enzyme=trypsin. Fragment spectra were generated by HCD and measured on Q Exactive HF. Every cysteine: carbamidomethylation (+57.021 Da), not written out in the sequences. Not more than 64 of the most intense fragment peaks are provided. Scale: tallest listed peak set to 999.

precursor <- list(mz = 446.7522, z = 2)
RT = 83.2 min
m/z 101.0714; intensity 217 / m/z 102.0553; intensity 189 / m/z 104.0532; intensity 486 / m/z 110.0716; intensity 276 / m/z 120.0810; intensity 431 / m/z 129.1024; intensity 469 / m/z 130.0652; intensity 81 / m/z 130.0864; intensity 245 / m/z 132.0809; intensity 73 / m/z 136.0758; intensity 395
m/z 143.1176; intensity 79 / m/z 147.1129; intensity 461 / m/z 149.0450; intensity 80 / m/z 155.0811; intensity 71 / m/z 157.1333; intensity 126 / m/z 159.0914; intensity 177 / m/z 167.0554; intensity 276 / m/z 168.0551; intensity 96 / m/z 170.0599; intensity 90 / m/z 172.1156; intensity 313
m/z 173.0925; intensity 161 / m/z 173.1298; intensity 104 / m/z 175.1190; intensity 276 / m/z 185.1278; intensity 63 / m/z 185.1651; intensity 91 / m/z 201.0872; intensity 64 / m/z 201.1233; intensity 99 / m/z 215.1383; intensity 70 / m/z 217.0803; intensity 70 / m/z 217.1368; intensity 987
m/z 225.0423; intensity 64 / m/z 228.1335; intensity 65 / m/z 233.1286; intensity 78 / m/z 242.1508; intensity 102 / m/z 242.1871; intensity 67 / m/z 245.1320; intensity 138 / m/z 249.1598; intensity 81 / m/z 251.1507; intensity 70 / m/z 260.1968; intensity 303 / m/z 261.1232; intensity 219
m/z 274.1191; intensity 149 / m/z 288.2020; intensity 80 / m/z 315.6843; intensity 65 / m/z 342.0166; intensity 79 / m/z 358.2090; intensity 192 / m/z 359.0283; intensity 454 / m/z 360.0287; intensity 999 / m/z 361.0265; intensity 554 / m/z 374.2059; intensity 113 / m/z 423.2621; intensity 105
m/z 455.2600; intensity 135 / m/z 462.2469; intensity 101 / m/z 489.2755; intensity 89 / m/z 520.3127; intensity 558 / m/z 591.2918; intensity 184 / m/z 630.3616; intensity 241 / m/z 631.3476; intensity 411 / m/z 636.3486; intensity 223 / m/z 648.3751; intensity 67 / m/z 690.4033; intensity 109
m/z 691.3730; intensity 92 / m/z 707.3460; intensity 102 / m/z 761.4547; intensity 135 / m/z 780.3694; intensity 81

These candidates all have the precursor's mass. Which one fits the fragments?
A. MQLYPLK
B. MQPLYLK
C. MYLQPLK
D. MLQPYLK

Choose D, MLQPYLK.

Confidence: high
Ions assigned: 147.1129 is y1, 260.1968 is y2, 423.2621 is y3, 520.3127 is y4, 648.3751 is y5, 761.4547 is y6, 245.1320 is b2, 129.1024 is y1-H2O, 130.0864 is y1-NH3, 242.1871 is y2-H2O, 631.3476 is y5-NH3, 217.1368 is a2, 374.2059 is int PYL, 101.0714 is imm Q, 104.0532 is imm M, 136.0758 is imm Y